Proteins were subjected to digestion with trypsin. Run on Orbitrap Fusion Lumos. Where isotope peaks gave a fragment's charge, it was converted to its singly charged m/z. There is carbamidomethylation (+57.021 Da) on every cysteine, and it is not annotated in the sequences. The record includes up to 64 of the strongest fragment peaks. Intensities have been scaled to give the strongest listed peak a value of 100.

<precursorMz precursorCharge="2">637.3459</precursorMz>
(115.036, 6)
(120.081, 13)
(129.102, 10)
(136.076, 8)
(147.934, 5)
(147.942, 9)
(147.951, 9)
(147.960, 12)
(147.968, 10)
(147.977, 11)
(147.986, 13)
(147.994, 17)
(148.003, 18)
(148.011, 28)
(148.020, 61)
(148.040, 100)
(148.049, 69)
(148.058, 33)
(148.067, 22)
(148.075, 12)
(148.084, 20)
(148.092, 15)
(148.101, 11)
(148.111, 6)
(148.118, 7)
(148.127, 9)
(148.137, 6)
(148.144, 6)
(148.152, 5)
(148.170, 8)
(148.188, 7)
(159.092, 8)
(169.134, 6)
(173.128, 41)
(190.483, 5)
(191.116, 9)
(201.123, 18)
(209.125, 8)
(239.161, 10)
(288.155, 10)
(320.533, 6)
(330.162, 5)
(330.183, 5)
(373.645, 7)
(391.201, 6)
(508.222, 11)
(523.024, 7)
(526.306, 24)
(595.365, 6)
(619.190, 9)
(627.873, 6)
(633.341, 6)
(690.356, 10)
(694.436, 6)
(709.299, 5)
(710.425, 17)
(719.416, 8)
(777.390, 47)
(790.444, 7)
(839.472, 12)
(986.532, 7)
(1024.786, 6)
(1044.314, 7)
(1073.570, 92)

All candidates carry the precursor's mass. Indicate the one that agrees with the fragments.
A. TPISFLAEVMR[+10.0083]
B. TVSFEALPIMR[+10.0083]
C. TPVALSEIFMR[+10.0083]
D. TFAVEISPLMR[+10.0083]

Selected: B, TVSFEALPIMR[+10.0083]. b and y ions that find a matching peak: 0 for A, 7 for B, 0 for C and 1 for D.

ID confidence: 0.99
Matched peaks:
* 120.081 = immonium F
* 173.128 = a2
* 201.123 = b2
* 288.155 = b3
* 526.306 = y4
* 710.425 = y6
* 839.472 = y7
* 986.532 = y8
* 1073.570 = y9